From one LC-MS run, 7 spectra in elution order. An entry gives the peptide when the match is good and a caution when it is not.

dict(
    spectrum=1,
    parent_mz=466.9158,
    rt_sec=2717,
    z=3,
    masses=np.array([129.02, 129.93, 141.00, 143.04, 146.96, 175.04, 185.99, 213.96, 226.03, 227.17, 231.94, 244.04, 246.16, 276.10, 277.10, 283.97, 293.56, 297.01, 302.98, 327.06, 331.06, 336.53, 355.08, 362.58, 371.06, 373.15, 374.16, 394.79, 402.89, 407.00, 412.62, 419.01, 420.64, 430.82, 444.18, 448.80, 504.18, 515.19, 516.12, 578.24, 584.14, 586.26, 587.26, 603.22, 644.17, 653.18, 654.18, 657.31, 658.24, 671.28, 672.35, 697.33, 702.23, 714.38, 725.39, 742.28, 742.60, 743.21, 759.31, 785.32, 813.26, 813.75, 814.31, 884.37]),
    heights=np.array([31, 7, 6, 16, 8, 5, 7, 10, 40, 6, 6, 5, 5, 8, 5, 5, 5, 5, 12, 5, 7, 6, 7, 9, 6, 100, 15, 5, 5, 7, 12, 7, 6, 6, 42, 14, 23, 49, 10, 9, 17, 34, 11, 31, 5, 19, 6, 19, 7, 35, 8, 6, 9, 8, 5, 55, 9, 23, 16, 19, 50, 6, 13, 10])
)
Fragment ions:
276.10: y2+
373.15: y3+
444.18: y4+
515.19: y5+
586.26: y6+
293.56: y6++
657.31: y7+
213.96: b2+
584.14: b5+
671.28: b6+
742.28: b7+
813.26: b8+
884.37: b9+
355.08: y3-H2O+
653.18: b6-H2O+
362.58: b7-H2O++
374.16: y3+ isotope
516.12: y5+ isotope
587.26: y6+ isotope
658.24: y7+ isotope
672.35: b6+ isotope
Likeliest peptide: NVRVDSAAAAAPKE
Assignment confidence: confident
Modifications: none; Intensity explained: 54%; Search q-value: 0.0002; Source protein: Cbb3-type cytochrome oxidase, monoheme subunit II (ccoO, Q0K9A7)

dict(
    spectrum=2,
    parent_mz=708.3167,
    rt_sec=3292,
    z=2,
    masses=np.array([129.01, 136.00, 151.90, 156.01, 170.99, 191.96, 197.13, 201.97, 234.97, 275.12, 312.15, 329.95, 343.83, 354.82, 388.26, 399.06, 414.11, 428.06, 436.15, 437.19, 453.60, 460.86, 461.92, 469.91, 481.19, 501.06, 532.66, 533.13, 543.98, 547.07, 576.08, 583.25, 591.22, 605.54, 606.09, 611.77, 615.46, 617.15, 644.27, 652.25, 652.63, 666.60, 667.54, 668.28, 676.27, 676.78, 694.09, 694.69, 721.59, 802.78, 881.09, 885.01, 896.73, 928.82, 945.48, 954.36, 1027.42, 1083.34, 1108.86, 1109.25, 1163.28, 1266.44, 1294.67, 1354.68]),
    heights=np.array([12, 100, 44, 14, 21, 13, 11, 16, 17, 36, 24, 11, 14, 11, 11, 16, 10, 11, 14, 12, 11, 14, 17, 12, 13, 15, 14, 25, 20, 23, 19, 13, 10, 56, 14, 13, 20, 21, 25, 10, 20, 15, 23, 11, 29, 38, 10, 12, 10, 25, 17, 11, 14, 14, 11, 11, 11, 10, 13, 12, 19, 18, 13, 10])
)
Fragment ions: none made
Likeliest peptide: no confident match

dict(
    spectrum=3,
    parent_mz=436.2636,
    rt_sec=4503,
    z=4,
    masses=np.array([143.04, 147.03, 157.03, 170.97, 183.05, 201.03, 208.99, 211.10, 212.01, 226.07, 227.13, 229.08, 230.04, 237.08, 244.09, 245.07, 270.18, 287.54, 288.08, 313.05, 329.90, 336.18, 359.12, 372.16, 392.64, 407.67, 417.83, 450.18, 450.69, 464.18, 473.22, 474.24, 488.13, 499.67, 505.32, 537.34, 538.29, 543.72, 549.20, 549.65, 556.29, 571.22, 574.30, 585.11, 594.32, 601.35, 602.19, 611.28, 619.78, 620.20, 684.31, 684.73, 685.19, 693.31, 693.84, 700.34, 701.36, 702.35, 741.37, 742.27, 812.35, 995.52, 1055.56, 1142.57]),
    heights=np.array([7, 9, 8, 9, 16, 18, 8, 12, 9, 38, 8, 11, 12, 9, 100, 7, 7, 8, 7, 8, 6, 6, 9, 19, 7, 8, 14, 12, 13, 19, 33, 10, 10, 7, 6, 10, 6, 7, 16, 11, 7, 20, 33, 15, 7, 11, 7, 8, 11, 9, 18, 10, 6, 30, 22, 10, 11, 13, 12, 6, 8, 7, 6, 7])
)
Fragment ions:
147.03: y1+
244.09: y2+
372.16: y3+
473.22: y4+
237.08: y4++
574.30: y5+
287.54: y5++
702.35: y7+
619.78: y12++
693.31: y13++
229.08: b2+
359.12: b6++
464.18: b8++
549.20: b10++
585.11: b11++
226.07: y2-H2O+
556.29: y5-H2O+
211.10: b2-H2O+
700.34: b6-NH3+
201.03: a2+
684.31: y7-H2O+ or y13-H2O++
741.37: b14-NH3++ or b14-H2O++
474.24: y4+ isotope
Likeliest peptide: LDKFGRPLLGATTKPK
Assignment confidence: confident
Modifications: none; Intensity explained: 55%; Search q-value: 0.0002

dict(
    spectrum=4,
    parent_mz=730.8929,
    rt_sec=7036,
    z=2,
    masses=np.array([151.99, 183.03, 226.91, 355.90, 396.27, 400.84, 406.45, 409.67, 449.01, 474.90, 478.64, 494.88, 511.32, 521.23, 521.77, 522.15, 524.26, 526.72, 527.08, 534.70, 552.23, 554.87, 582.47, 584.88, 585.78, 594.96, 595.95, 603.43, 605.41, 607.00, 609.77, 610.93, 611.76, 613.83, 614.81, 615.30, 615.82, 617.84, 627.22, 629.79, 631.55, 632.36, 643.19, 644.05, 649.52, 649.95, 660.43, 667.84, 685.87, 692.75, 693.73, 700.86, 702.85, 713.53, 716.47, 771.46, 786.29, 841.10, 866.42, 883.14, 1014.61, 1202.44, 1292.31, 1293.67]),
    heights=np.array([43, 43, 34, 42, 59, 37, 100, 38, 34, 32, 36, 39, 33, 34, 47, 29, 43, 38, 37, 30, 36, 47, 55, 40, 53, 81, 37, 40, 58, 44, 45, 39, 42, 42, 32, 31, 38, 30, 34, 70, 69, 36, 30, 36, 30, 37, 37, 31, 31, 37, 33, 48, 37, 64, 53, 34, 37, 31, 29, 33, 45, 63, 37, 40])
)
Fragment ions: none made
Likeliest peptide: not identified

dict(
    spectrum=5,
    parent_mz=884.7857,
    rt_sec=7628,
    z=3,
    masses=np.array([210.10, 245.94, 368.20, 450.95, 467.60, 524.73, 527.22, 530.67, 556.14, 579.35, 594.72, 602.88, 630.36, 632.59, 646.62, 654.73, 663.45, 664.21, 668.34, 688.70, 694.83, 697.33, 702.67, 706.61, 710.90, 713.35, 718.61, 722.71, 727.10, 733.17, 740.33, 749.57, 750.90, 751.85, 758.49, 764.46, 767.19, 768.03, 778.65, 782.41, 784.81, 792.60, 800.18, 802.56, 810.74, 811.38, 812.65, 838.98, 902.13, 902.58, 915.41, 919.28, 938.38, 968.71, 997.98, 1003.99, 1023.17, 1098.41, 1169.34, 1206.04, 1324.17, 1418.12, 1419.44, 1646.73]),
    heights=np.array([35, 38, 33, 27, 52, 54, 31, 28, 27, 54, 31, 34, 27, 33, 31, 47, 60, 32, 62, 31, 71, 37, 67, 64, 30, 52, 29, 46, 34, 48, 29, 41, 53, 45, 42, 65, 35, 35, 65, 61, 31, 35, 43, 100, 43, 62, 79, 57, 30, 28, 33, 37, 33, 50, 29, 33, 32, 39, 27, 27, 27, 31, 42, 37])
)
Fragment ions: none made
Likeliest peptide: no peptide assigned

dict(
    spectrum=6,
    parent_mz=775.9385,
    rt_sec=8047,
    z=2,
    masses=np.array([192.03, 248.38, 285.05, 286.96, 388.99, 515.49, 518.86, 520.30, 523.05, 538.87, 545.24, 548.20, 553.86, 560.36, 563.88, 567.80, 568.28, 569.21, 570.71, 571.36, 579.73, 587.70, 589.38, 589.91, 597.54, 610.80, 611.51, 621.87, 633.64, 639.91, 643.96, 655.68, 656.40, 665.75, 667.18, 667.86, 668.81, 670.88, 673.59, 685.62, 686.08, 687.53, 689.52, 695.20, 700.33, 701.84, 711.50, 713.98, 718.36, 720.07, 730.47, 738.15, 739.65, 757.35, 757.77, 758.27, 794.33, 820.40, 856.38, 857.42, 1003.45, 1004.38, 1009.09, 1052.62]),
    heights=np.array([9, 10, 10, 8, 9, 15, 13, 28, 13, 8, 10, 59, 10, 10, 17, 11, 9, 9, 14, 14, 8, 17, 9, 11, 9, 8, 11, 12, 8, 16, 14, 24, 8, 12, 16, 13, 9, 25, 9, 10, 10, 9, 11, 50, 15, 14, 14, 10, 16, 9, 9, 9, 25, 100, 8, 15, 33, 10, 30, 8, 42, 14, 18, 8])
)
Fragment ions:
757.35: y7+
856.38: y8+
1003.45: y9+
570.71: y10++
670.88: y12++
548.20: b5+
695.20: b6+
794.33: b7+
667.18: a6+
857.42: y8+ isotope
1004.38: y9+ isotope
Likeliest peptide: (-17.03)-QVSLHFVPTAILSR
Assignment confidence: fairly confident
Modifications: cyclisation to pyroglutamate on the N-terminus; Intensity explained: 38%; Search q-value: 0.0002; Source protein: Molybdopterin adenylyltransferase (mog, Q0K885)

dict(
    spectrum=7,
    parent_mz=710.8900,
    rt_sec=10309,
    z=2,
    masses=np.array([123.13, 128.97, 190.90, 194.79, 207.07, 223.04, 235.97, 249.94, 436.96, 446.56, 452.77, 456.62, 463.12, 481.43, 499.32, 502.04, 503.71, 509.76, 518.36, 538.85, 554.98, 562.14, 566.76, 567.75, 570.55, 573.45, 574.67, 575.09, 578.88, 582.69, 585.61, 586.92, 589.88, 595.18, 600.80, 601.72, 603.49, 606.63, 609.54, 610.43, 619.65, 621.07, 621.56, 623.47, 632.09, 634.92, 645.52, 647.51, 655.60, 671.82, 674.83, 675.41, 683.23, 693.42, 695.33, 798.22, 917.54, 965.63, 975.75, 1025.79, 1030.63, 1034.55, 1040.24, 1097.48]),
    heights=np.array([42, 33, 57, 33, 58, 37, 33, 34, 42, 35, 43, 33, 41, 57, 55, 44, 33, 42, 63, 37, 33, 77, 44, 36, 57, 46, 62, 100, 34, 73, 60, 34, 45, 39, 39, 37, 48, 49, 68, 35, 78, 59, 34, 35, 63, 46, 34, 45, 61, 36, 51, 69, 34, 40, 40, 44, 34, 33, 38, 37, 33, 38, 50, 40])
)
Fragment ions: none made
Likeliest peptide: unassigned

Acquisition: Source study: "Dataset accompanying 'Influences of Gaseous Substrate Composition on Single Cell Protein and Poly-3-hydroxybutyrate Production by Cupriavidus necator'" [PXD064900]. The biological source of the sample is Cupriavidus necator H16. Sample details: strain: H16 (ATCC 17699); material: cell pellet; medium: defined minimal medium DSM 55 modified. The proteins underwent trypsin digestion. Note that the instrument was Orbitrap Fusion Lumos. Fragment masses are of low resolution, good to about 0.5 m/z.